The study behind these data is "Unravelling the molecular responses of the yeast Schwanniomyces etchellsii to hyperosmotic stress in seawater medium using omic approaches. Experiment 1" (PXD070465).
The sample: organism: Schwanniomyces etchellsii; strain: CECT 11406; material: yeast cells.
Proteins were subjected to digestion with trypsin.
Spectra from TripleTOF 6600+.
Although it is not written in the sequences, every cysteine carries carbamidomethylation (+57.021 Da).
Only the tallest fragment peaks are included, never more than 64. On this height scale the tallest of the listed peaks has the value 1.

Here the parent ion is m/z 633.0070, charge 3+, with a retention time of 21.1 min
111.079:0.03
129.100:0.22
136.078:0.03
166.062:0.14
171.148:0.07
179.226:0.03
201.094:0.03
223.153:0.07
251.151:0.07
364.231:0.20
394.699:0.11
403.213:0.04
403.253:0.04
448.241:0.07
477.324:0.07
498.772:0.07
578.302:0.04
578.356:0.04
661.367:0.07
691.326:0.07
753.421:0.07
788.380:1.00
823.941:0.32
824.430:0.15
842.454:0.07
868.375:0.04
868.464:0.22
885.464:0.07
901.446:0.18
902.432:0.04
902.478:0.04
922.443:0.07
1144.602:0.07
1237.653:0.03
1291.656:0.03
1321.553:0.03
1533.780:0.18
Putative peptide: IHIIEFDKIPDQTEAK - 99%
Chemical formula: C86H137N21O27 | Calculated mass: 1895.9993 Da | Share of listed intensity explained: 70% | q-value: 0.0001 | Neutral mass: 1895.999 Da | Residues whose order the peaks leave open: I1-H2, T13-K16
Annotation:
- 223.15: a2
- 251.15: b2
- 364.23: b3
- 394.70: y7²⁺
- 448.24: y4
- 477.32: b4
- 498.77: b8²⁺
- 661.37: b11²⁺
- 691.33: y6
- 753.42: b6
- 788.38: y7
- 823.94: y14²⁺
- 868.46: b7
- 901.45: y8
- 1144.60: y10
- 1291.66: y11
- 1533.78: y13